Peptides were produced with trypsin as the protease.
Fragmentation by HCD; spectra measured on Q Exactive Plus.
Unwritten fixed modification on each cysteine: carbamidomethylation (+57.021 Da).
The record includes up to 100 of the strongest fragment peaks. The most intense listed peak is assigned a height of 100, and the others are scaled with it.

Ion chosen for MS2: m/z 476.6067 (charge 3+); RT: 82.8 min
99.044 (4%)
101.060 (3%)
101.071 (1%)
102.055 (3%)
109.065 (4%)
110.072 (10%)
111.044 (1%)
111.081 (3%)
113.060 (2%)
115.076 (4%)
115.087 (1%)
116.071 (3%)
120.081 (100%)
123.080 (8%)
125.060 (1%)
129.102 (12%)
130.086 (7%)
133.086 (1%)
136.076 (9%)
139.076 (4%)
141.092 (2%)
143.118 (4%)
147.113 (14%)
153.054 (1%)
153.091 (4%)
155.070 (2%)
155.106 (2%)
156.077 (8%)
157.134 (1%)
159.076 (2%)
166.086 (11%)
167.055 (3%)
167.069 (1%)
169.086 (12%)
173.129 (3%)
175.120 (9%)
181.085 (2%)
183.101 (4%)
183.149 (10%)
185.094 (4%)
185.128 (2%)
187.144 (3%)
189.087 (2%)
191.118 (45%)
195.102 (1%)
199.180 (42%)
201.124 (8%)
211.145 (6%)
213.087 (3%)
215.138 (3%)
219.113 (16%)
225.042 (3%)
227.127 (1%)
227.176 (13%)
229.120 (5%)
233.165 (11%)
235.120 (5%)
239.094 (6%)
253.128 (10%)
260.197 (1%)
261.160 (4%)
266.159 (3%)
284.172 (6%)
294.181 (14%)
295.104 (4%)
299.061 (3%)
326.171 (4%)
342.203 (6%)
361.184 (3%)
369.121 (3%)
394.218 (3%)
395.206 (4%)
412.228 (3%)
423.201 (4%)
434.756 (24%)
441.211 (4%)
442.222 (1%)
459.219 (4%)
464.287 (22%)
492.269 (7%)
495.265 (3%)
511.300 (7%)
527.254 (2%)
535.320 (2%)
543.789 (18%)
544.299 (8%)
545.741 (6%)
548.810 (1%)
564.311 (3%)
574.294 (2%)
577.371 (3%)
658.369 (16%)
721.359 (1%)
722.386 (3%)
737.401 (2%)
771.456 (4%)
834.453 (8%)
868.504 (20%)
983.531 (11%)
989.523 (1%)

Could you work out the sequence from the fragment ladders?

In neutral form, the 3+ precursor at m/z 476.6067 has a mass of 1426.798 Da.

y ions: C-terminus first, starting mass water plus a proton (19.018):
y1 147.113: +128.095 = K
y2 284.172: +137.059 = H
y3 412.228: +128.056 = Q
y4 511.300: +99.072 = V
y5 658.369: +147.069 = F
y6 771.456: +113.087 = L/I
y7 868.504: +97.048 = P
y8 983.531: +115.027 = D
How far from the last y ion to MH+? 444.27 = a gap (residues unknown)

The steps fix [444.27]DPLFVQHK, where a mass stands for residues that they leave open. L stands for leucine or isoleucine, which have the same mass.

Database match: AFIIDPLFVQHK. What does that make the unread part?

The gap of 444.27 is AFII, calculated 444.274.
Total: 1426.797 Da calculated, 1426.798 Da from the precursor.

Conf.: very strong, 99%
Annotated peaks:
immonium Q: 101.071
immonium H: 110.072
immonium F: 120.081
y1-H2O: 129.102
y1-NH3: 130.086
y1: 147.113
int(PL-CO): 183.149
int(DP-CO): 185.094
a2: 191.118
int(II-CO): 199.180
int(ID-CO): 201.124
int(PL): 211.145
int(DP): 213.087
b2: 219.113
int(II): 227.176
int(ID): 229.120
int(FI-CO): 233.165
int(FI): 261.160
y2-H2O: 266.159
y2: 284.172
int(IDP): 326.171
int(IID): 342.203
y3-H2O: 394.218
y3-NH3: 395.206
y3: 412.228
y7++: 434.756
y8++: 492.269
y4: 511.300
y9++: 548.810
y5: 658.369
y6: 771.456
y7: 868.504
y8: 983.531